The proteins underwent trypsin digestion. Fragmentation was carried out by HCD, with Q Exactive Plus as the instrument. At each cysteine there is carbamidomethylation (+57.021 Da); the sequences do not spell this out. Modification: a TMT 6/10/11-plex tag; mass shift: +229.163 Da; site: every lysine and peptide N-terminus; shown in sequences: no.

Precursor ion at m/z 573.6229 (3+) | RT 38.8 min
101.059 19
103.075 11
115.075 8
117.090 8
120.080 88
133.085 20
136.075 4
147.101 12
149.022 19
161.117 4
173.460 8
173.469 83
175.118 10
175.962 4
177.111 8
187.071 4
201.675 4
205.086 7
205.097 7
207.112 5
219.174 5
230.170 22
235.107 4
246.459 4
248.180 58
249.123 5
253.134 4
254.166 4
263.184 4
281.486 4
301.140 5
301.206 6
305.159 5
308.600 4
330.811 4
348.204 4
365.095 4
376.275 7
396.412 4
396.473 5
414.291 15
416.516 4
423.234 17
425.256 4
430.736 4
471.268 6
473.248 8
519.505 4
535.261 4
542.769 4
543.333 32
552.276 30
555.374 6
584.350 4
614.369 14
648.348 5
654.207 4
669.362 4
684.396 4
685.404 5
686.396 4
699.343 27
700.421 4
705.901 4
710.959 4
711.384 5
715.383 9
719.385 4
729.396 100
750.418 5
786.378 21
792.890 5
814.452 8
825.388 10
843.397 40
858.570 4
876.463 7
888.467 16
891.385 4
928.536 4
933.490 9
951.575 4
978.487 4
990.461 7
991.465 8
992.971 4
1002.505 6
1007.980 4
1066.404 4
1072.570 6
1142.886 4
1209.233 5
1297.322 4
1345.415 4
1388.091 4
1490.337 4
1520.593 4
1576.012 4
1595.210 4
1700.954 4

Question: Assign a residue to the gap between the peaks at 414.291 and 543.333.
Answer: The gap is 129.042, which matches glutamate (E), residue mass 129.043.

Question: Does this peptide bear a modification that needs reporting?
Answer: No modifications to list.

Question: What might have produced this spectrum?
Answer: AIEADFGSFETFR
Assignment confidence: almost certain, 99%

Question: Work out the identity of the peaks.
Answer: b_5 = 729.396 | imm F = 120.080 | y_7 = 843.397 | b_3 = 543.333 | y_4 = 552.276 | y_5 = 699.343 | tag ion = 230.170 | y_6 = 786.378 | y_3 = 423.234 | b_2 = 414.291 | b_4 = 614.369 | y_7-18 = 825.388 | y_1 = 175.118 | b_7 = 933.490 | y_8 isotope = 991.465 | internal FG = 205.097 | y_8 = 990.461 | b_6 = 876.463 | b_8-18 = 1002.505 | b_1 = 301.206 | internal SF-28 = 207.112 | internal TF = 249.123 | y_2-17 = 305.159 | b_5-18 = 711.384 | internal SF = 235.107 | internal AD = 187.071

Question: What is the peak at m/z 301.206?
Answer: What appears at m/z 301.206 is b_1, namely the first residue (A), charge 1+.

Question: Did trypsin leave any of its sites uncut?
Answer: Count: 0.